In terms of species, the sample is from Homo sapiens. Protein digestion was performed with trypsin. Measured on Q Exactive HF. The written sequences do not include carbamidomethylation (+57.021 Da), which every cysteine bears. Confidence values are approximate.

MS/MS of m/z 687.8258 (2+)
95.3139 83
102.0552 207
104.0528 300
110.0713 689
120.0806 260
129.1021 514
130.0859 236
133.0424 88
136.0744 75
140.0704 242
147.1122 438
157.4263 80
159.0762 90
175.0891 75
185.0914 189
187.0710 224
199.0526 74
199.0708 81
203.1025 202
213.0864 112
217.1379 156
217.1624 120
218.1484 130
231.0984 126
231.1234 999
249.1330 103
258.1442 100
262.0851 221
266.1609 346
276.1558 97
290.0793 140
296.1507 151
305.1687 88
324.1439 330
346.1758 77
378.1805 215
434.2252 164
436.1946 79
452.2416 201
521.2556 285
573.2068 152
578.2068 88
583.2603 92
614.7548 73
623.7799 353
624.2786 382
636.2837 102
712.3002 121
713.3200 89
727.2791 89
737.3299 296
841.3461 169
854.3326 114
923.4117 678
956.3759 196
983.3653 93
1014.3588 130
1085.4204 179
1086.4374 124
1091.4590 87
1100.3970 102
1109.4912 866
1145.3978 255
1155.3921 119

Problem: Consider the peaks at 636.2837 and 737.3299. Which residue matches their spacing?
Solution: The interval measures 101.0462 and matches threonine (T), residue mass 101.0477.

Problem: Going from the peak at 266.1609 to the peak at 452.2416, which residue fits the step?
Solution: A gap of 186.0807 fits tryptophan (W), residue mass 186.0793.

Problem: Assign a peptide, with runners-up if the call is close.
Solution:
  KHWWTDSSAEK, 99%

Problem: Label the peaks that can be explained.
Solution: Imm-E 102.0552 | Imm-H 110.0713 | y1-18 129.1021 | y1-17 130.0859 | y1 147.1122 | b2-17 249.1330 | y2-18 258.1442 | b2 266.1609 | y2 276.1558 | y4 434.2252 | b3 452.2416 | y5 521.2556 | y10^2 623.7799 | y10^2 13C 624.2786 | y6 636.2837 | y7 737.3299 | y8 923.4117 | y9 1109.4912

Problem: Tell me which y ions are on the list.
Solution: y1, y2, y4, y5, y6, y7, y8, y9 and y10.